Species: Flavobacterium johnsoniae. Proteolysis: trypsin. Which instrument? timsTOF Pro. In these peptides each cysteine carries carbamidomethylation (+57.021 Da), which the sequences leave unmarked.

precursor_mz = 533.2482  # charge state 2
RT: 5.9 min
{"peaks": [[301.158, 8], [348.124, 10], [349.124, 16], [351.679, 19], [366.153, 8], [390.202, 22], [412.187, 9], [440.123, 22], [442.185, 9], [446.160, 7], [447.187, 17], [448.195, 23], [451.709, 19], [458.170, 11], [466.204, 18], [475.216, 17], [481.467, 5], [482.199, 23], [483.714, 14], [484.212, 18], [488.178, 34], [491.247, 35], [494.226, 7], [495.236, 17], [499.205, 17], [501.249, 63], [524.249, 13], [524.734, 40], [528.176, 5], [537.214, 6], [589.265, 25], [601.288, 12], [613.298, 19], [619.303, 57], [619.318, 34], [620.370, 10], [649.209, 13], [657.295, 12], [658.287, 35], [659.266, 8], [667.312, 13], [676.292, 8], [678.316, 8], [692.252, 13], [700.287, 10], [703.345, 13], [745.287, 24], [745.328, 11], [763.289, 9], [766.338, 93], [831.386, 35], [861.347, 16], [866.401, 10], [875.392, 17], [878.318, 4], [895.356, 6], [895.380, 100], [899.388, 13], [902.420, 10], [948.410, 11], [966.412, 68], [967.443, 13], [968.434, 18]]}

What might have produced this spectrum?
#1 VAEM[Oxidation]QTGEGK [almost certain, 99%]

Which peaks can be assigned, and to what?
* 348.124 = internal AEM[Oxidation]
* 390.202 = y4
* 447.187 = b4
* 448.195 = y8²⁺
* 483.714 = y9²⁺
* 491.247 = y5
* 501.249 = precursor-CH4SO²⁺
* 524.249 = precursor-H2O²⁺
* 524.734 = precursor-NH3²⁺
* 601.288 = y6-H2O
* 619.303 = y6
* 658.287 = b6-H2O
* 659.266 = b6-NH3
* 676.292 = b6
* 766.338 = y7
* 831.386 = y8-CH4SO
* 895.380 = y8
* 902.420 = y9-CH4SO
* 948.410 = y9-H2O
* 966.412 = y9

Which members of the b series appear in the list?
b4 and b6.